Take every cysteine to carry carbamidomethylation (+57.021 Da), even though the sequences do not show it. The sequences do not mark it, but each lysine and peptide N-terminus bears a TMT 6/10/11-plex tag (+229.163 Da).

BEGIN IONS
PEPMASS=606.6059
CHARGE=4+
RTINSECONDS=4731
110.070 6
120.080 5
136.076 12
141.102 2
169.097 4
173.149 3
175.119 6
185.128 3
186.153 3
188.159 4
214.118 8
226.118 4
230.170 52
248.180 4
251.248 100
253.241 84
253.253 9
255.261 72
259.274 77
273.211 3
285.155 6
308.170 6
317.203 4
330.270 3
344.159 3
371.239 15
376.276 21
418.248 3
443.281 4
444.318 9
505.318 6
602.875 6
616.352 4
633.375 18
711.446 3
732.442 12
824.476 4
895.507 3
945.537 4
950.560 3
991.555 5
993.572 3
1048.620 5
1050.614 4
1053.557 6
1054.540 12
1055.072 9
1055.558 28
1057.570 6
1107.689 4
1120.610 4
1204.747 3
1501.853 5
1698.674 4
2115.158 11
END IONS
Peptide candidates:
1. STFGKPARPQYVQEK | probable
Formula: C102[13C]12H182N25[15N]3O29; Matched intensity: 20%; Bond coverage: 8 of 14; Precursor neutral mass: 2422.394 Da
Peak annotations: 230.170 -> tag ion, 376.276 -> y1, 633.375 -> y3, 732.442 -> y4, 136.076 -> imm. Y, 505.318 -> y2, 120.080 -> imm. F, 616.352 -> y3-NH3, 1120.610 -> y7, 317.203 -> b1, 895.507 -> y5, 418.248 -> b2

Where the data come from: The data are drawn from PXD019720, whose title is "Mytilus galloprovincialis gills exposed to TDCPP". Derived from Mytilus galloprovincialis. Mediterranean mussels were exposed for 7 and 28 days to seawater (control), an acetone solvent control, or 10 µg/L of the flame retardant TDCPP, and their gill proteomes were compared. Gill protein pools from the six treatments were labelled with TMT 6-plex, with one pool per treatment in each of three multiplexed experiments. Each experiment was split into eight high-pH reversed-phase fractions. Experimental condition: run type: fraction series; material: gills; mixed conditions: control, solvent control (acetone) and TDCPP 10 µg/L at 7 and 28 days; extract: high pH reversed-phase peptide fraction; fraction: fraction 7. Proteolysis was carried out with trypsin. Instrument | LTQ Orbitrap Elite.